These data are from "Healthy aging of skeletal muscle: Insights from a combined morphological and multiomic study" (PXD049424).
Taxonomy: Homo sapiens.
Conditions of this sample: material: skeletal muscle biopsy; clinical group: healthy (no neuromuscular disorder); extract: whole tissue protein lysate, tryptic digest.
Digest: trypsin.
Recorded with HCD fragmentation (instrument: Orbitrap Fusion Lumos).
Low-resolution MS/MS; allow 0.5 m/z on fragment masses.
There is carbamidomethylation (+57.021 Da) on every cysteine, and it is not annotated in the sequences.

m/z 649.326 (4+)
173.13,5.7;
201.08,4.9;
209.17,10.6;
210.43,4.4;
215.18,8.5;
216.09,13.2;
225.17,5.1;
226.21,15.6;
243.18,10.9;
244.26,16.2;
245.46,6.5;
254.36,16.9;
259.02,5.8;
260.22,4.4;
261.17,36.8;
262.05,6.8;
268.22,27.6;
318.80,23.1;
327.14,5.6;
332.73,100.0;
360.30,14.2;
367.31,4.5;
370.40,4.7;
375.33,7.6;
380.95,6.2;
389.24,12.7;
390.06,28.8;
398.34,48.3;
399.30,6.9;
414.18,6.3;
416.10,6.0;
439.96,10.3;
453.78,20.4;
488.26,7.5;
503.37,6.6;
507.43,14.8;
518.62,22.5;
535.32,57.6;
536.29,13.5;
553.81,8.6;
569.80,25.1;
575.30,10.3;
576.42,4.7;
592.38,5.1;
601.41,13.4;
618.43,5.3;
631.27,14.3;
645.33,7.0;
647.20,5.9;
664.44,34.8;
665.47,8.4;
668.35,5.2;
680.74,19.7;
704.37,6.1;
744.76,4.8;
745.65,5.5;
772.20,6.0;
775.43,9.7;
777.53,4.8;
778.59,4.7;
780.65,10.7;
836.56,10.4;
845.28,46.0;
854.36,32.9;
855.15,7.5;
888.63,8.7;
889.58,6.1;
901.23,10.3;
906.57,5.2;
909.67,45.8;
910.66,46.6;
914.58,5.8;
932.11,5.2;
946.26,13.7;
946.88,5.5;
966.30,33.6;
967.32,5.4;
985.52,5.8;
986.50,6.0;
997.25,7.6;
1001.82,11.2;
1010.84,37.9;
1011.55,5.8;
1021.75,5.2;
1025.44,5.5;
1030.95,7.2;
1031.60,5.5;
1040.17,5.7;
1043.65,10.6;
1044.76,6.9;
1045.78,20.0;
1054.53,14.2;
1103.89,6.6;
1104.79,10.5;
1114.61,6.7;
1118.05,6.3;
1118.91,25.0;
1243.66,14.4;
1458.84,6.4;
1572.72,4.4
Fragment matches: 243.18 (y2-18), 244.26 (y2-17), 261.17 (y2), 268.22 (b4^2+), 332.73 (b5^2+), 360.30 (y3), 370.40 (a3), 389.24 (b6^2+), 398.34 (b3), 399.30 (b3 13C), 453.78 (b7^2+), 488.26 (y4), 518.62 (b8^2+), 535.32 (b4), 536.29 (b4 13C), 553.81 (b9^2+), 569.80 (b14^3+), 575.30 (y5), 576.42 (y5 13C), 618.43 (b10^2+), 631.27 (b16^3+), 664.44 (b5), 665.47 (b5 13C), 680.74 (y12^2+), 704.37 (y6), 775.43 (y7), 777.53 (b6), 780.65 (y14^2+), 845.28 (y15^2+), 854.36 (b14^2+), 888.63 (y8), 906.57 (b7), 909.67 (y16^2+), 910.66 (b15^2+), 946.26 (b16^2+), 966.30 (y17^2+), 985.52 (y9-18), 986.50 (y9-17), 1010.84 (b17^2+), 1118.05 (b19^2+)
Proposed peptide: RIQHELEEAEERADIAESQVNK
Confidence: very strong
Elemental formula: C107H176N34O41 | Calculated monoisotopic mass: 2593.2732 Da | Intensity explained: 62% | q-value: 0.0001 | From protein: Myosin-1 (MYH1, P12882) | Position in protein: 1902-1923 | Species: Homo sapiens | Measured neutral mass: 2593.275 Da | Order not fixed by the main ion series: R1-Q3, E11-D14, N21-K22